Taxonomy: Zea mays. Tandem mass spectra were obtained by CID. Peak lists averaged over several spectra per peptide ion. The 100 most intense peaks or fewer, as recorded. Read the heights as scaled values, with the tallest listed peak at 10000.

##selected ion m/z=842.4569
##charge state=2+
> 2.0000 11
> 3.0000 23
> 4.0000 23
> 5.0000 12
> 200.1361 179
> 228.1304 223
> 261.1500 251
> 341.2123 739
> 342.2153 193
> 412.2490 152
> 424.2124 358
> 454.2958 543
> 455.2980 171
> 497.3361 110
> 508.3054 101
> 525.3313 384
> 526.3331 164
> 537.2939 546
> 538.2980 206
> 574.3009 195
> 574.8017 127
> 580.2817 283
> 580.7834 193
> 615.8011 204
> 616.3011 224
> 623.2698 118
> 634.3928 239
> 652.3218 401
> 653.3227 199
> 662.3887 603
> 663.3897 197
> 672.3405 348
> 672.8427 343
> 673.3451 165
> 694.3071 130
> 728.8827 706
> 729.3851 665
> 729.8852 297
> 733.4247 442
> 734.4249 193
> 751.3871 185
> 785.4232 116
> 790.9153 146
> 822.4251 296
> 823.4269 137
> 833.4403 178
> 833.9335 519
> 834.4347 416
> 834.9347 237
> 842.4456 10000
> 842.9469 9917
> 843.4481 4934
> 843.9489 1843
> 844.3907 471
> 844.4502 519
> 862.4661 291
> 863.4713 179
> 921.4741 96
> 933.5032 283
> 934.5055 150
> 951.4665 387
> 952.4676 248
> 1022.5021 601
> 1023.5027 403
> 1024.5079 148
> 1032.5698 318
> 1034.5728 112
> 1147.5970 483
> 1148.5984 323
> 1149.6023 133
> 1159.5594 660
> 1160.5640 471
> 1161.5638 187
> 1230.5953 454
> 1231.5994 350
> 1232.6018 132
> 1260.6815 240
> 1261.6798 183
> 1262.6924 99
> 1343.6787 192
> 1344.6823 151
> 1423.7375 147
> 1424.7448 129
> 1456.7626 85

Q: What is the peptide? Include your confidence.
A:
* NILLAHAEAVDLYNK - 0.99

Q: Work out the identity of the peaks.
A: p^2 (842.4456), p^2 M+1 (842.9469), p^2 M+2 (843.4481), p^2 M+3 (843.9489), b3 (341.2123), y13^2 (728.8827), y13^2 M+1 (729.3851), y10 (1159.5594), b6 (662.3887), y9 (1022.5021), y4 (537.2939), b4 (454.2958), p-NH3^2 (833.9335), b11 (1147.5970), y10 M+1 (1160.5640), y11 (1230.5953), b7 (733.4247), p-NH3^2 M+1 (834.4347), y9 M+1 (1023.5027), y5 (652.3218), y8 (951.4665), b5 (525.3313), y3 (424.2124), y11 M+1 (1231.5994), y12^2 (672.3405), y12^2 M+1 (672.8427), b11 M+1 (1148.5984), b10 (1032.5698), y13^2 M+2 (729.8852), y7 (822.4251), b8 (862.4661), y10^2 (580.2817), b9 (933.5032), y2 (261.1500), y8 M+1 (952.4676), b12 (1260.6815), a6 (634.3928), p-NH3^2 M+2 (834.9347), y11^2 M+1 (616.3011), b2 (228.1304), y4 M+1 (538.2980), y11^2 (615.8011), y5 M+1 (653.3227), b6 M+1 (663.3897), b11^2 (574.3009), b3 M+1 (342.2153), y10^2 M+1 (580.7834), b7 M+1 (734.4249), y12 (1343.6787), y10 M+2 (1161.5638), y6 (751.3871), b12 M+1 (1261.6798), b8 M+1 (863.4713), a2 (200.1361), p-H2O^2 (833.4403), b4 M+1 (455.2980), y12^2 M+2 (673.3451), b5 M+1 (526.3331), y12 M+1 (1344.6823), b9 M+1 (934.5055), y9 M+2 (1024.5079), b13 (1423.7375), y7 M+1 (823.4269), b11 M+2 (1149.6023), y11 M+2 (1232.6018), b13 M+1 (1424.7448), b11^2 M+1 (574.8017), y14^2 (785.4232), a5 (497.3361), b5-NH3 (508.3054), b12 M+2 (1262.6924), y13 (1456.7626)

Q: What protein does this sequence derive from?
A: 4-hydroxy-7-methoxy-3-oxo-3,4-dihydro-2H-1,4-benzoxazin-2-yl glucoside beta-D-glucosidase 1, chloroplastic (GLU1, P49235), residues 287 to 301; it is shared, with other genes numbering 1.

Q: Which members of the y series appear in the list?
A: y2, y3, y4, y5, y6, y7, y8, y9, y10, y11, y12, y13 and y14.